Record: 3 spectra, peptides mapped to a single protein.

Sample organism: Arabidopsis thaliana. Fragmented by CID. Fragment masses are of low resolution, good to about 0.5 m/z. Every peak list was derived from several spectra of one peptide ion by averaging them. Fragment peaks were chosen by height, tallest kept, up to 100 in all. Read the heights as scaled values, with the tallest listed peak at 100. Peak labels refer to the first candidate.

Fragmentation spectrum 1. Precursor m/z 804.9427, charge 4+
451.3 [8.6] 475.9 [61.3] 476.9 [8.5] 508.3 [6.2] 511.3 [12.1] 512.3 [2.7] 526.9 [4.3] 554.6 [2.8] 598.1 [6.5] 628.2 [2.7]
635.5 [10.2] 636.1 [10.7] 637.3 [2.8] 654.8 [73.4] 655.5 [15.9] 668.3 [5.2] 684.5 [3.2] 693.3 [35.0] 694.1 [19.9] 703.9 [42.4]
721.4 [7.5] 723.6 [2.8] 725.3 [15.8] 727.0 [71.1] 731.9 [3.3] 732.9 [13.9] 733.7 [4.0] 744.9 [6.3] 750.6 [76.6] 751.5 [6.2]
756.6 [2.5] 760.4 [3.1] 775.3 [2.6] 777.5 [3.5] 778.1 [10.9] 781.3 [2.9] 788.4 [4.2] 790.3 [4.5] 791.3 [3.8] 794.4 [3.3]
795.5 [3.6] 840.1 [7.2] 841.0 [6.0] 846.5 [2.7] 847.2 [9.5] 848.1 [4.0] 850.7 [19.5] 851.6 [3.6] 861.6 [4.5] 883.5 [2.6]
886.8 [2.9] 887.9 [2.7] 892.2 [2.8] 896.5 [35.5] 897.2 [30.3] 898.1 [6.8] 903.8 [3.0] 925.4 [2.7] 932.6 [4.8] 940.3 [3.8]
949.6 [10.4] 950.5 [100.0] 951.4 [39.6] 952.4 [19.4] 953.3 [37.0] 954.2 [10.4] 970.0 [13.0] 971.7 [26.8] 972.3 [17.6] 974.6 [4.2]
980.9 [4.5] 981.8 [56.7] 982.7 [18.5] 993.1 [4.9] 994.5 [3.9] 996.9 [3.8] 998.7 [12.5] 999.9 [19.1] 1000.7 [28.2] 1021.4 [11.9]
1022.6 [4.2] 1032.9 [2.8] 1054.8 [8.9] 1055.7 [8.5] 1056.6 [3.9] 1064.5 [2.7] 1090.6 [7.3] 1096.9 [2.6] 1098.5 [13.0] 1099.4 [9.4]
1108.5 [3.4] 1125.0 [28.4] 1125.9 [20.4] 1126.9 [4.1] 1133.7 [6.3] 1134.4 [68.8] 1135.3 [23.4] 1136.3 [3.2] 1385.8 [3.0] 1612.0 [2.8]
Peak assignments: 451.3: y1 +K[+304.2054], 508.3: y2 +G, 668.3: y3 +C[+57.0215], 725.3: y4 +G, 950.5: y6 +PQ, 475.9: y6²⁺, 1021.4: y7 +A, 511.3: y7²⁺, 1108.5: y8 +S, 1385.8: b7, 693.3: b7²⁺, 847.2: b10²⁺ +PPL, 896.5: b11²⁺ +V, 953.3: b12²⁺ +I, 981.8: b13²⁺ +G, 1098.5: b15²⁺ +FS, 1134.4: b16²⁺ +A, 1090.6: y8-H2O, 1125.0: b16-H2O²⁺, 971.7: a3, 951.4: y6 isotope, 1022.6: y7 isotope
Possible sequences:
  [+304.2054]-FK[+304.2054]DGDDVPPLVIGFSAPQGC[+57.0215]GK[+304.2054] (prob. 99%)

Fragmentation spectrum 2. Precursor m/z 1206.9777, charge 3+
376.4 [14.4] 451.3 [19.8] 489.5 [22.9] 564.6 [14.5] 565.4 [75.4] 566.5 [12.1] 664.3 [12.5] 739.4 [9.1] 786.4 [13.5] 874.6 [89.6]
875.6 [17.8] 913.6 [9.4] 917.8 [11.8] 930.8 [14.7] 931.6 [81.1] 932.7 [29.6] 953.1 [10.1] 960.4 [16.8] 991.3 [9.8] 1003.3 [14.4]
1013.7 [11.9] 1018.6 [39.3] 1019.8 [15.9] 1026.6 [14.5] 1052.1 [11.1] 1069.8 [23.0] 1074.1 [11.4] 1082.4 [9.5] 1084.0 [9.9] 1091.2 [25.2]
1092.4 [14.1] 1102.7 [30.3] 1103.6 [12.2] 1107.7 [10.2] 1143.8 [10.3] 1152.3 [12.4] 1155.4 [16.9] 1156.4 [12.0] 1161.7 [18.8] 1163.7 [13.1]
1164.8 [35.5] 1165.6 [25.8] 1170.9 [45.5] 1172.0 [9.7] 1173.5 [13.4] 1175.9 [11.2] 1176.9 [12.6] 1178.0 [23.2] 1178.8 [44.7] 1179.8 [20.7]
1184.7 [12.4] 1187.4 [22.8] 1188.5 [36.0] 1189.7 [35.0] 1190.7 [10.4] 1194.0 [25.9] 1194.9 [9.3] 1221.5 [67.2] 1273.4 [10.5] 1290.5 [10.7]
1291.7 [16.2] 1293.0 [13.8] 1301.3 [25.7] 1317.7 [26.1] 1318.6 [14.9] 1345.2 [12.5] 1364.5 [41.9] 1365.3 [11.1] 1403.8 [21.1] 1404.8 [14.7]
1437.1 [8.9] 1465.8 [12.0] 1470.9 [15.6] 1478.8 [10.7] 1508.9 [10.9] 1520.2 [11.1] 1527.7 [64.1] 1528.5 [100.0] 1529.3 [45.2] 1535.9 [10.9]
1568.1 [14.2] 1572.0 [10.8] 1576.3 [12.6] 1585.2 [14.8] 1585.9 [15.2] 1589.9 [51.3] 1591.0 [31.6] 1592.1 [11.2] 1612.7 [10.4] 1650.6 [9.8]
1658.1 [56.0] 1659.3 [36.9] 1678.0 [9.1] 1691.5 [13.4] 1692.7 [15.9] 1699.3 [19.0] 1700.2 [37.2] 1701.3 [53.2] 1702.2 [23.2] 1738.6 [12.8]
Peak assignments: 451.3: y1 +K[+304.2054], 565.4: y2 +N, 664.3: y3 +V, 874.6: y5 +PL, 931.6: y6 +G, 1018.6: y7 +S, 1178.8: y8 +C[+57.0215], 1291.7: y9 +I, 1152.3: y18²⁺, 376.4: b1 +[+304.2054]-A, 489.5: b2 +L, 1102.7: b8, 1403.8: b11 +DVS, 1589.9: b13 +SV, 953.1: b16²⁺ +SDL, 1026.6: b17²⁺ +F, 1091.2: b18²⁺ +E, 1164.8: b19²⁺ +F, 1221.5: b20²⁺ +I, 1301.3: b21²⁺ +C[+57.0215], 1527.7: b26²⁺, 1585.2: b27²⁺ +N, 913.6: y6-H2O, 1161.7: y8-NH3, 1364.5: b23-H2O²⁺, 566.5: y2 isotope, 875.6: y5 isotope, 932.7: y6 isotope, 1019.8: y7 isotope, 1103.6: b8 isotope, 1179.8: y8 isotope, 1404.8: b11 isotope, 1591.0: b13 isotope
Possible sequences:
  [+304.2054]-ALPTTNTVDVSSVSDLFEFIC[+57.0215]SGPLVNK[+304.2054] (prob. 99%)

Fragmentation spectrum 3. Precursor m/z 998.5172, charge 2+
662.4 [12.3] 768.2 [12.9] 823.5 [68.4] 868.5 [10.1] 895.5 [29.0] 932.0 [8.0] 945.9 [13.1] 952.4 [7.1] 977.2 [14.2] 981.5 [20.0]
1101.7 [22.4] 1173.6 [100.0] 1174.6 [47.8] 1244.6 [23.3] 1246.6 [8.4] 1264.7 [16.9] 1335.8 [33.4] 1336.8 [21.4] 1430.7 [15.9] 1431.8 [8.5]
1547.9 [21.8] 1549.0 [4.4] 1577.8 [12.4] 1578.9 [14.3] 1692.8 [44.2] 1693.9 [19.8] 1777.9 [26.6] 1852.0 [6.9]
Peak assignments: 823.5: y4, 1101.7: y6 +YD, 1264.7: y7 +Y, 1335.8: y8 +A, 1577.8: y10 +LE, 895.5: b5, 1173.6: b7 +YD, 1244.6: b8 +A, 1430.7: b9 +W, 1246.6: y7-H2O, 1174.6: b7 isotope, 1336.8: y8 isotope, 1431.8: b9 isotope, 1578.9: y10 isotope
Possible sequences:
  [+304.2054]-NLEAYYDAWDK[+304.2054] (prob. 99%)

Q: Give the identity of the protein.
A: D-glycerate 3-kinase, chloroplastic (GLYK, Q944I4).

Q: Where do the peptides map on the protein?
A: ALPTTNTVDVSSVSDLFEFICSGPLVNK (110-137), FKDGDDVPPLVIGFSAPQGCGK (200-221), NLEAYYDAWDK (360-370).

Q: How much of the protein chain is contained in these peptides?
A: Coverage: 61 of 456 residues, 13%.